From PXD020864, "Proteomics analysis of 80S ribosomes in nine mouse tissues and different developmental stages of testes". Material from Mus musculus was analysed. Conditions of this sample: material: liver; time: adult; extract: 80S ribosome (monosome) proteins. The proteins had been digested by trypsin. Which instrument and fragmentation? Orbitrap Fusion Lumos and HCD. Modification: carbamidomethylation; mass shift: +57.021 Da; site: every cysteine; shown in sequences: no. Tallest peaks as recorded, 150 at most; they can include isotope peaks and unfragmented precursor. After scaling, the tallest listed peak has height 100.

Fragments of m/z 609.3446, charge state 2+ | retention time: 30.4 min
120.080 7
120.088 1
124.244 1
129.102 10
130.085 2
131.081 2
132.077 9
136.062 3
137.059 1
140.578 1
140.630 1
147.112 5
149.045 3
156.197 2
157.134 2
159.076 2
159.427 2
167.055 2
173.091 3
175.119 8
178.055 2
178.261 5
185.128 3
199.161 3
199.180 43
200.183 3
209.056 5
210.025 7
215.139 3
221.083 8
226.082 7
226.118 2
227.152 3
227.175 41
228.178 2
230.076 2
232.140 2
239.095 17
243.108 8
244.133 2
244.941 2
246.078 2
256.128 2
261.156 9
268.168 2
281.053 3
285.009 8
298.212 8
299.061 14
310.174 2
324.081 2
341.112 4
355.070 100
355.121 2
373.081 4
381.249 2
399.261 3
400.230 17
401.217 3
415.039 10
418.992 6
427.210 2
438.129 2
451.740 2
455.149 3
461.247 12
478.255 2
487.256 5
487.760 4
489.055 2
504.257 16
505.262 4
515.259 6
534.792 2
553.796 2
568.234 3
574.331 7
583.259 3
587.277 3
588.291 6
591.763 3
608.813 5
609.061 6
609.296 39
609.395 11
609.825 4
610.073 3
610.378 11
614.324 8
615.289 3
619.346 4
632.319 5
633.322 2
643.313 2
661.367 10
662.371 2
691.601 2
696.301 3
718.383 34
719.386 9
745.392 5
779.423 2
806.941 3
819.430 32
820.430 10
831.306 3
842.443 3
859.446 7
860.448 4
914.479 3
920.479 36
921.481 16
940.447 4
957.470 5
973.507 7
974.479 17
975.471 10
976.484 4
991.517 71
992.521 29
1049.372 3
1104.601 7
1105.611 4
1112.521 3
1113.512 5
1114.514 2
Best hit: ILATTGSISAQR, firm
Chemical formula: C51H92N16O18 | Matched intensity: 43% | Cleavages seen: 9 of 11 | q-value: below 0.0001 | Precursor neutral mass: 1216.675 Da
Fragment annotation: {"131.08": "internal TG-CO", "157.13": "internal LA-CO", "159.08": "internal TG", "173.09": "internal AT", "175.12": "y1", "185.13": "internal LA", "199.18": "a2", "200.18": "a2 iso1", "227.18": "b2", "228.18": "b2 iso1", "298.21": "b3", "381.25": "b4-H2O", "399.26": "b4", "401.22": "y8-H2O++", "451.74": "y9-H2O++", "461.25": "y4", "487.26": "y10-H2O++", "487.76": "y10-H2O++ iso1", "574.33": "y5", "661.37": "y6", "662.37": "y6 iso1", "718.38": "y7", "719.39": "y7 iso1", "819.43": "y8", "820.43": "y8 iso1", "920.48": "y9", "921.48": "y9 iso1", "973.51": "y10-H2O", "991.52": "y10", "992.52": "y10 iso1", "1104.60": "y11", "1105.61": "y11 iso1"}